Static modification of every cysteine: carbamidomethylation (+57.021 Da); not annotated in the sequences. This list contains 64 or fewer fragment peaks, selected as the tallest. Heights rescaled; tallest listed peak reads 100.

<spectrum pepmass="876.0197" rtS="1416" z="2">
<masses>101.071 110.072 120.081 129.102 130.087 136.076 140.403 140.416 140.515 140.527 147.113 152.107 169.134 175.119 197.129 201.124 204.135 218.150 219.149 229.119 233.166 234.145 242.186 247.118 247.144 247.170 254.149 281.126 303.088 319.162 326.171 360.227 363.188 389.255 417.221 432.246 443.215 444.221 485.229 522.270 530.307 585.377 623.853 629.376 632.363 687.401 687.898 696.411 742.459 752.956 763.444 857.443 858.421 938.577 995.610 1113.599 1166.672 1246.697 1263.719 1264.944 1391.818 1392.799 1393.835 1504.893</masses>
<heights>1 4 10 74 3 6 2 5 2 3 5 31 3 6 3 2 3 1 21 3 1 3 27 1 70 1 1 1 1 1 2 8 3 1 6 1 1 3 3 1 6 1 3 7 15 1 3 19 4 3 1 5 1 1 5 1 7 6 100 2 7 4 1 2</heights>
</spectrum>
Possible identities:
#1 VFIKPGNGK[Crotonyl]IVINQR | very high, 99%
PTMs: crotonylation on K9 | Formula: C81H135N23O20 | Calculated monoisotopic mass: 1750.0254 Da | Mass error: -0.3 ppm | Bond coverage: 11 of 14 | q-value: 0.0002 | Order not fixed by the main ion series: V1-F2, G6-N7, N13-Q14
Labelled peaks: 1263.719 y11 | 247.144 b2 | 242.186 int. IK | 219.149 a2 | 696.411 y12++ | 632.363 y11++ | 120.081 immonium F | 360.227 b3 | 1166.672 y10 | 1391.818 y12 | 629.376 y5 | 175.119 y1 | 417.221 y3 | 1246.697 y11-NH3 | 530.307 y4 | 995.610 y8 | 742.459 y6 | 752.956 y13++ | 687.898 y12-NH3++ | 623.853 y11-NH3++ | 1504.893 y13 | 389.255 int. FIK | 522.270 int. PGNGK[Crotonyl] | 585.377 b5 | 938.577 y7 | 254.149 int. GK[Crotonyl] | 101.071 immonium Q

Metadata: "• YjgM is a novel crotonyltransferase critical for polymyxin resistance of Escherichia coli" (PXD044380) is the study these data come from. Taxon: Escherichia coli. The sample: material: whole-cell protein; genotype: wild type; extract: crotonyl-lysine peptide enrichment. Protease used: trypsin. MS instrument: Q Exactive | fragmentation: HCD.